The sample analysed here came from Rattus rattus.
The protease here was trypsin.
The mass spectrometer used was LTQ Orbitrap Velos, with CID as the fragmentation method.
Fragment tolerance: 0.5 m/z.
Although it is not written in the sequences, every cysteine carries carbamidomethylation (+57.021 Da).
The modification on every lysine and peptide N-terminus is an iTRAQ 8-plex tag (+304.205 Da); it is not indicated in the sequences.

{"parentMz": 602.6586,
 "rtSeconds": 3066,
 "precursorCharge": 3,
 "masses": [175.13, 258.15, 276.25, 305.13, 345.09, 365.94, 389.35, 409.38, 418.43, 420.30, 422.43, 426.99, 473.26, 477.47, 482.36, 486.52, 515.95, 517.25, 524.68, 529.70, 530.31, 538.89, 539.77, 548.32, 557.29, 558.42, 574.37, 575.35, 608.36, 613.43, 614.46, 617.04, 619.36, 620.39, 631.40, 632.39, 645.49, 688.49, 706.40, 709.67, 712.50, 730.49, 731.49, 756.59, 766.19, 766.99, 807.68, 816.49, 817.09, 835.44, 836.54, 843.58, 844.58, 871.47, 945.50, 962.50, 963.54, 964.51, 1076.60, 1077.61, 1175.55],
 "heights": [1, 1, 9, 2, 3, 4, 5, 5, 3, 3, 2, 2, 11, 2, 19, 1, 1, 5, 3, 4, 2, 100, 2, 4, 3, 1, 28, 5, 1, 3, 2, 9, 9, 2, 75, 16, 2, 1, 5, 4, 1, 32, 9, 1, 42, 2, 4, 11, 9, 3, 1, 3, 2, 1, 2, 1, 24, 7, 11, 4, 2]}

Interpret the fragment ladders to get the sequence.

The 3+ precursor at m/z 602.6586 corresponds to a neutral mass of 1804.954 Da.

For the y series, read from the C-terminus and start from water plus a proton (19.018):
y2 276.25: +257.23 = a gap that may be A + W, or C(+57.02) + P, or E + Q, or R + T (this step gives no order)
y3 389.35: +113.10 = L/I
y4 517.25: +127.90 = Q
y5 574.37: +57.12 = G
y6 631.40: +57.03 = G
y7 730.49: +99.09 = V
y8 843.58: +113.09 = L/I
Last y ion to whole peptide (MH+): 962.38 = an unassigned stretch

Reading from the N-terminal end, the b series starts at a proton (1.007):
b1 420.30: +419.29 = D with the terminal +304.21
b2 548.32: +128.02 = Q
b3 619.36: +71.04 = A
b4 706.40: +87.04 = S
b5 835.44: +129.04 = E
b6 963.54: +128.10 = Q
b7 1076.60: +113.06 = L/I

Result: DQASEQLVGGQL[257.23], incomplete where a mass is shown. Mass does not tell L from I, so L stands for either.

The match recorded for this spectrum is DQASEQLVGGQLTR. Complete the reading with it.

TR weighs 257.149, for the gap of 257.23.
The peptide's calculated mass is 1804.959 Da.

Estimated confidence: 99%
Peak labels: y2+ = 276.25 | y3+ = 389.35 | y4+ = 517.25 | y5+ = 574.37 | y6+ = 631.40 | y7+ = 730.49 | y7++ = 365.94 | y8+ = 843.58 | b1+ = 420.30 | b2+ = 548.32 | b3+ = 619.36 | b4+ = 706.40 | b5+ = 835.44 | b6+ = 963.54 | b6++ = 482.36 | b7+ = 1076.60 | b7++ = 538.89 | b9++ = 617.04 | b10++ = 645.49 | b11++ = 709.67 | b12++ = 766.19 | b13++ = 816.49 | y5-NH3+ = 557.29 | y6-H2O+ = 613.43 | b13-H2O++ = 807.68 | y5-NH3+ 13C = 558.42 | y5+ 13C = 575.35 | b3+ 13C = 620.39 | y6+ 13C = 632.39 | y7+ 13C = 731.49 | b5+ 13C = 836.54 | y8+ 13C = 844.58 | b6+ 13C = 964.51 | b7+ 13C = 1077.61